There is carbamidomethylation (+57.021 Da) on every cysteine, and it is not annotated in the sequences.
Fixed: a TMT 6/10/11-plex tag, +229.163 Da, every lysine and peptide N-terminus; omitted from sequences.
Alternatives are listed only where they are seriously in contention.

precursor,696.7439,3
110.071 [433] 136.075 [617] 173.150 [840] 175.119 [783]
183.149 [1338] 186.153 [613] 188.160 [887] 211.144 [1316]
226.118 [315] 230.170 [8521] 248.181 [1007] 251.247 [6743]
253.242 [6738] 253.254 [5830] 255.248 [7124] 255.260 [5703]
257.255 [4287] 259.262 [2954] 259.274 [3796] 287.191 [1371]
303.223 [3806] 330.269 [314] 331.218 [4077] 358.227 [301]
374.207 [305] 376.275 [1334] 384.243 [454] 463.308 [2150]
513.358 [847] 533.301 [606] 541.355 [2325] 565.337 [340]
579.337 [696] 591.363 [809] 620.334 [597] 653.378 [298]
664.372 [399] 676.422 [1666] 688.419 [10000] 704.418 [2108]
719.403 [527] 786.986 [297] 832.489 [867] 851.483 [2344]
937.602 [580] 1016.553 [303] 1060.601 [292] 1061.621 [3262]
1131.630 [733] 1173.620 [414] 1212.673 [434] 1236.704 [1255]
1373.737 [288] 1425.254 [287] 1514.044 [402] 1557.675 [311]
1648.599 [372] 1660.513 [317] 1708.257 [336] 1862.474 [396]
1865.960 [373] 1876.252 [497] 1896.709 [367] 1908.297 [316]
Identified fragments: [(175.119, "y1 +R"), (620.334, "y6"), (719.403, "y7 +V"), (832.489, "y8 +I"), (1060.601, "y10 +EV"), (1131.630, "y11 +A"), (1373.737, "y13 +NQ"), (358.227, "b1 +Q"), (579.337, "b6^2+"), (230.170, "tag ion")]
Peptide: QKNQAEVIVTSGSLR (probable)
Molecular formula: C84[13C]8H160N24[15N]2O28; Calculated monoisotopic mass: 2087.2104 Da; Mass error: -0.3 ppm; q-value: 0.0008; Protein match: Vitellogenin domain-containing protein (MGAL_10B060088, A0A8B6F476); Position in protein: 2132-2146; Neutral mass: 2087.210 Da; Residues the ladder does not order: N3-Q4, T10-L14

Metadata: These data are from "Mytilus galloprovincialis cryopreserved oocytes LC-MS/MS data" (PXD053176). The sample was prepared from Mytilus galloprovincialis. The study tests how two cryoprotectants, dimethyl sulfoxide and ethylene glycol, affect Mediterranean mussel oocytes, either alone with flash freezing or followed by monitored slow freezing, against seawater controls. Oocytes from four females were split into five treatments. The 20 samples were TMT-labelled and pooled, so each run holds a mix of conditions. Conditions of this sample: material: oocytes; multiplexed conditions: seawater control, DMSO 1.5 M, ethylene glycol 1.5 M, each cryoprotectant with flash freezing or monitored slow freezing; fraction: 6. Digestion enzyme: trypsin. Note that the instrument was LTQ Orbitrap Elite.